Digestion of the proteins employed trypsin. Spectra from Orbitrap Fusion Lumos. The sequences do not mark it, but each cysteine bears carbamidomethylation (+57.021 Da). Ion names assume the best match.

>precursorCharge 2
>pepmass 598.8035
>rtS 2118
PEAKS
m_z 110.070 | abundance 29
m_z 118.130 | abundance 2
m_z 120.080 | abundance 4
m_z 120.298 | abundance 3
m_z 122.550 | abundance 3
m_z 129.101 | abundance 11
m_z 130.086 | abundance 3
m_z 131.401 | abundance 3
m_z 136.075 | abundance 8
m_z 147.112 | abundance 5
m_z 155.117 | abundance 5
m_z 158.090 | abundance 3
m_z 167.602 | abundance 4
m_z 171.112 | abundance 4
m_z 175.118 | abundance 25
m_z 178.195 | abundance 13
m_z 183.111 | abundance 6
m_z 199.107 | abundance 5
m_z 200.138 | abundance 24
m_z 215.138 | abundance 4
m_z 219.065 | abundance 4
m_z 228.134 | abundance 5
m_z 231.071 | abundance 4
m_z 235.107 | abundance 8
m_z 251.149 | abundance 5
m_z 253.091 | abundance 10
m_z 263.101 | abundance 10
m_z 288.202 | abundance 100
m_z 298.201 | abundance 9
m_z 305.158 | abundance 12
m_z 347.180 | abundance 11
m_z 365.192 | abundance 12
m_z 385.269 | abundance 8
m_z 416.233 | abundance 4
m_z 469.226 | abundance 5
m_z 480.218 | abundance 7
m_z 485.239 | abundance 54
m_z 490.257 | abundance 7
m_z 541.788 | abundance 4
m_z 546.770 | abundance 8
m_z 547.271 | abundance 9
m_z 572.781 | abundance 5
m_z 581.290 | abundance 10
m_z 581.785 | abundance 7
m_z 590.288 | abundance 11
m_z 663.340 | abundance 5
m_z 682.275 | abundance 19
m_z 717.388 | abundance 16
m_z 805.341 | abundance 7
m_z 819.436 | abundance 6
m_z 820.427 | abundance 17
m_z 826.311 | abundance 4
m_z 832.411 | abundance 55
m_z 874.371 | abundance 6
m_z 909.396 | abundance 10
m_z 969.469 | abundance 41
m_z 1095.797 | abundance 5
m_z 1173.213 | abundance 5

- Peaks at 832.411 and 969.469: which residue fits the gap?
  Here the gap is 137.058, a match for histidine (H) with its residue mass of 137.059.

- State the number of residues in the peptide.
  Its length is 10 residues.

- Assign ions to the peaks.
  110.07 (Imm-H), 158.09 (y1-NH3), 175.12 (y1), 200.14 (a2), 228.13 (b2), 251.15 (internal LH), 253.09 (internal HD), 288.20 (y2), 347.18 (b3-H2O), 365.19 (b3), 480.22 (b4), 485.24 (y8 2+), 490.26 (y4), 590.29 (p-NH3 2+), 717.39 (y6), 832.41 (y7), 909.40 (b8), 969.47 (y8)

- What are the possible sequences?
    NLHDNLSDLR: 99%

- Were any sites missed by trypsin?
  There are none.

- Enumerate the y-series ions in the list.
  y1, y2, y4, y6, y7 and y8.

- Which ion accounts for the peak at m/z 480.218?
  m/z 480.218, ion b4, the first 4 residues (NLHD), charge 1+.

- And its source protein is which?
  5-oxoprolinase (OPLAH, O14841), residues 915 to 924.